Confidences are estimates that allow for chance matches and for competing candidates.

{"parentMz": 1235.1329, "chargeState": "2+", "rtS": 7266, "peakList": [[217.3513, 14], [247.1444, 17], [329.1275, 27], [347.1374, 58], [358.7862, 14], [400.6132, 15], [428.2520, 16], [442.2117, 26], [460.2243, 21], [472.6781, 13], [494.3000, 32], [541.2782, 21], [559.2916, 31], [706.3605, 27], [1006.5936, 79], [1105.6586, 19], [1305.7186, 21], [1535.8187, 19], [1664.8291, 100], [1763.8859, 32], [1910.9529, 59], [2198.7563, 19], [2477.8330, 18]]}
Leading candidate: MNTIVFVEDDAEVGSLIAAYLAK
Match confidence: high, 90%
Next best: none close
Elemental formula: C111H177N25O36S
Calculated monoisotopic mass: 2468.2509 Da
Precursor error: +0.1 ppm
Intensity explained: 87%
Cleavages seen: 10 of 22
Protein: Transcriptional regulatory protein RstA (rstA, P52108)
Position in protein: 1-23
Protein's organism: Escherichia coli
Observed mass: 2468.251 Da
Annotation:
mz,ion
247.1444,VF internal
329.1275,b3-H2O
347.1374,b3
428.2520,NTIV internal
442.2117,b4-H2O
460.2243,b4
494.3000,y4
541.2782,b5-H2O
559.2916,b5
706.3605,b6
1006.5936,y10
1105.6586,y11
1305.7186,y13
1535.8187,y15
1664.8291,y16
1763.8859,y17
1910.9529,y18

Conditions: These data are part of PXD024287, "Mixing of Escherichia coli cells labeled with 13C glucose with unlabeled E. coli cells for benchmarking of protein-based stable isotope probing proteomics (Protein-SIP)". The sample under study is from Escherichia coli. Benchmark for protein-based stable isotope probing (Protein-SIP) algorithms. Escherichia coli was grown to near-complete labeling on M9 glucose in which 1% or 10% of the glucose was single-carbon (13C2) or fully labeled (13C1-6) 13C glucose, in triplicate cultures. Labeled cells were then mixed with unlabeled cells at fixed ratios (50% to 99% unlabeled) to test quantification of partial labeling. Enzyme: trypsin. Measured on Q Exactive Plus (HCD).